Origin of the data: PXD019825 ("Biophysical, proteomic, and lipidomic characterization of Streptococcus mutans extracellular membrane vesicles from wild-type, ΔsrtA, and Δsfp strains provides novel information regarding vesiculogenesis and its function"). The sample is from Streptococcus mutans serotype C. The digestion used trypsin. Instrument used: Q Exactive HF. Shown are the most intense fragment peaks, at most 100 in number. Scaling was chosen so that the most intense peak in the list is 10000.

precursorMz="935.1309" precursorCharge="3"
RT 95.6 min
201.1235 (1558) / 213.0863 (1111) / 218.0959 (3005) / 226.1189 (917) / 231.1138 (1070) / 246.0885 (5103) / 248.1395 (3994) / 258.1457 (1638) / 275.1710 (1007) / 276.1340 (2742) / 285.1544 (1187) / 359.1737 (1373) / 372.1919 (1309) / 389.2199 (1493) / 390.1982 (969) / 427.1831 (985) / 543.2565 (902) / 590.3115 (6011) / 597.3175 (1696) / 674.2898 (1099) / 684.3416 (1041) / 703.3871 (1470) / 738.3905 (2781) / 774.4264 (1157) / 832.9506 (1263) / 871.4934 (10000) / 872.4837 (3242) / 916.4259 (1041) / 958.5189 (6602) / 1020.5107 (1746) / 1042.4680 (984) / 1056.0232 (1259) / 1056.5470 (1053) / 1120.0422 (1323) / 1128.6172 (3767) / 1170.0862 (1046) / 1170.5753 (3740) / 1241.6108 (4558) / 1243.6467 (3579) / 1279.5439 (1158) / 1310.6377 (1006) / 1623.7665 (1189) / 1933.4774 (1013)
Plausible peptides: {"QFLGNMDKPDVDSIDGLSPAISIDQK": "90%"}
Elemental formula: C121H195N31O43S
Cleavages seen: 11 of 25
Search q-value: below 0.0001
Taxon: Streptococcus mutans
Stretches of unproven order: Q1-F2, G4-I14, G16-L17, S22-I23, Q25-K26
Explained peaks: 275.1710 is y2+, 390.1982 is y3+, 590.3115 is y5+, 703.3871 is y6+, 774.4264 is y7+, 871.4934 is y8+, 958.5189 is y9+, 1128.6172 is y11+, 1243.6467 is y12+, 276.1340 is b2+, 389.2199 is b3+, 258.1457 is y2-NH3+, 1170.5753 is y22-H2O++, 372.1919 is b3-NH3+, 543.2565 is b5-NH3+, 674.2898 is b6-NH3+, 916.4259 is b8-H2O+, 1042.4680 is b20-NH3++, 248.1395 is a2+, 201.1235 is int(SI), 213.0863 is int(PD), 218.0959 is int(NM-CO), 246.0885 is int(NM), 285.1544 is int(LGN), 427.1831 is int(PDVD)